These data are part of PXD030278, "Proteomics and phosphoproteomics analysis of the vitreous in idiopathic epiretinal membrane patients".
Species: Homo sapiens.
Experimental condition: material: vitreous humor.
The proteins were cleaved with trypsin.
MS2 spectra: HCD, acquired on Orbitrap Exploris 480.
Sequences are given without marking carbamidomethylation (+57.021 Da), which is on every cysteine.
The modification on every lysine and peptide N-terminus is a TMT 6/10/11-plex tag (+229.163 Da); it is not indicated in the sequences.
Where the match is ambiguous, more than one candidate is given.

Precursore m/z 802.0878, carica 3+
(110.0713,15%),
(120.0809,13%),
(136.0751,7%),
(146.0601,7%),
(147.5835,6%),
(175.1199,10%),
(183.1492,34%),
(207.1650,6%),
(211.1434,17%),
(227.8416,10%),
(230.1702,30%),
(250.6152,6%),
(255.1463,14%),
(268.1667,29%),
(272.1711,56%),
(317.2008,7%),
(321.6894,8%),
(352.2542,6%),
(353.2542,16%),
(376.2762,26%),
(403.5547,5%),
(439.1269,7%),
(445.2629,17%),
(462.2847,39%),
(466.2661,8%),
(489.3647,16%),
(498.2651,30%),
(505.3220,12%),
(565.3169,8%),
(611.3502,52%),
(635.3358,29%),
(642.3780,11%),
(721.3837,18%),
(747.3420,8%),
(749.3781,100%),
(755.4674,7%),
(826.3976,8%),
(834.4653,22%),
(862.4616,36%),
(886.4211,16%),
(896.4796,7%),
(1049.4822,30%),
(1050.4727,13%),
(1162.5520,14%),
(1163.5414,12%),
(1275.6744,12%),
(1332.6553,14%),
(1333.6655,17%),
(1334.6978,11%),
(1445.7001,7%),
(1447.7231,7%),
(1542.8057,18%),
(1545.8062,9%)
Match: SAGW[+3.9949]NIPIGLLYCDLPEPR
Confidence: 90%
Mods: oxidation to kynurenine on W4
Calculated mass: 2403.2460 Da
Bond coverage: 13 of 18
From protein: Serotransferrin (TF, P02787)
Location: 144-162
Residues the ladder does not order: A2-G3, P7-I8, G9-L10, C13-D14, P16-E17
Fragment matches: b5 749.3781; y2 272.1711; y5 611.3502; b6 862.4616; internal IP-CO 183.1492; y8 1049.4822; tag ion 230.1702; y4 498.2651; b4 635.3358; internal PIG 268.1667; a6 834.4653; y13 1542.8057; a5 721.3837; b3 445.2629; internal IP 211.1434; y11 iso1 1333.6655; y7 886.4211; y11 1332.6553; y9 1162.5520; y2-NH3 255.1463; y1 175.1199; imm Y 136.0751; internal YCD 439.1269; b1 317.2008